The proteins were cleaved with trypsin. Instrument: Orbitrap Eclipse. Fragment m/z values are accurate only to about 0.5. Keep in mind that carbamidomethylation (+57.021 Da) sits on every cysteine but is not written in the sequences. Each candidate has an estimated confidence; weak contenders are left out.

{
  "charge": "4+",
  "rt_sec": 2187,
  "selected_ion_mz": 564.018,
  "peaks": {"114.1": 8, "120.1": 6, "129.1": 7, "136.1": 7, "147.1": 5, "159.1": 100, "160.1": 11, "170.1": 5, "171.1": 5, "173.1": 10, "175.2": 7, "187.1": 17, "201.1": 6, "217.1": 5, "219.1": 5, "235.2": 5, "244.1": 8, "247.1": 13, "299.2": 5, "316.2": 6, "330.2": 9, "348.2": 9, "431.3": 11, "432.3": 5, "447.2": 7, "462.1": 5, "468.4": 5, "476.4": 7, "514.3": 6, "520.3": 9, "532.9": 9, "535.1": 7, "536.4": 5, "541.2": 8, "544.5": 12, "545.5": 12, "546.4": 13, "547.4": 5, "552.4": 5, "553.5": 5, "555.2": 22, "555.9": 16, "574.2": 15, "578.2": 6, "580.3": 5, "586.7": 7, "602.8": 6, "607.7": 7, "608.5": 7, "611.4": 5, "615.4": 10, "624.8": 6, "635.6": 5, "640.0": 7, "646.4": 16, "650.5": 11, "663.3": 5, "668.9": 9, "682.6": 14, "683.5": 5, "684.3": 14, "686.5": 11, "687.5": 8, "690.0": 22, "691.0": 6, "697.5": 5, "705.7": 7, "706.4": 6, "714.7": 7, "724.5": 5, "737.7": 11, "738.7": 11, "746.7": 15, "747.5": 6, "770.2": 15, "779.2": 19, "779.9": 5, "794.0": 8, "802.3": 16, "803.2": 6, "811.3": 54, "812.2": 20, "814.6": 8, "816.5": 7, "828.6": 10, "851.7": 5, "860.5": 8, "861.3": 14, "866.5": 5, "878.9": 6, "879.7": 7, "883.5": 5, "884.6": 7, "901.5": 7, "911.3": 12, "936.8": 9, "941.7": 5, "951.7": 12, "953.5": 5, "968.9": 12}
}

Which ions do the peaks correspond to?
159.1 [a2+] | 175.2 [y1+] | 187.1 [b2+] | 431.3 [y4+] | 544.5 [y5+] | 574.2 [y15+++ or b10-H2O++] | 615.4 [y6+] | 646.4 [y17+++] | 682.6 [y12++] | 686.5 [y7+] | 690.0 [y18+++] | 746.7 [y13++] | 811.3 [y14++] | 814.6 [y8+] | 911.3 [y16++] | 951.7 [y9+] | 968.9 [y17++]

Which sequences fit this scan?
SVMDTVEQM(+15.99)QHHQAAIAANR (95%)

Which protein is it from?
Uncharacterized protein (TGME49_236950, A0A125YVX5), residues 13 to 32.